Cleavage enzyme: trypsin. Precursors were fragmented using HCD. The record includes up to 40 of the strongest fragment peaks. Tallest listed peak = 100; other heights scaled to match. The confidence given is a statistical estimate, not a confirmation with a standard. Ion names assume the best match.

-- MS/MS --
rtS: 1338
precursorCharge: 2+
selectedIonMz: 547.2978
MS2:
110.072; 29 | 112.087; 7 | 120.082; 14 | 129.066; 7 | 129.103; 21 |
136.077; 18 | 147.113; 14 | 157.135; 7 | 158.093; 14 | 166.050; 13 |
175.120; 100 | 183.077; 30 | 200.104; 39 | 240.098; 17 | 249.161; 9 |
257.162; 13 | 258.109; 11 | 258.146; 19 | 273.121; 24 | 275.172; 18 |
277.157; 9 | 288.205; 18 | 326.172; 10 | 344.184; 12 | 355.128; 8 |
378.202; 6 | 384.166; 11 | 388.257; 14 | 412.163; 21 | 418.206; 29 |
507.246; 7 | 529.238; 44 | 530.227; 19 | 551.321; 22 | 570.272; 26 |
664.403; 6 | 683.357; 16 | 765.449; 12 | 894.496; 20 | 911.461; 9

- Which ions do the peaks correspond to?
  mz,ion
129.103,y1-H2O
136.077,imm Y
147.113,y1
183.077,b2-NH3
200.104,b2
257.162,y2-H2O
258.146,y2-NH3
275.172,y2
326.172,internal ETI-H2O
344.184,internal ETI
378.202,internal TIY
388.257,y3
507.246,internal ETIY
551.321,y4
664.403,y5
765.449,y6
894.496,y7

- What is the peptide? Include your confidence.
  AQETIYIQK
Confidence in the match: 0.99

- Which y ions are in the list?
  y1, y2, y3, y4, y5, y6 and y7.

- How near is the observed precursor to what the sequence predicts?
  Theory gives m/z 547.2980; the error is then -0.4 ppm.

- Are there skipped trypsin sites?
  No missed cleavages.

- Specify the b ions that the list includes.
  b2.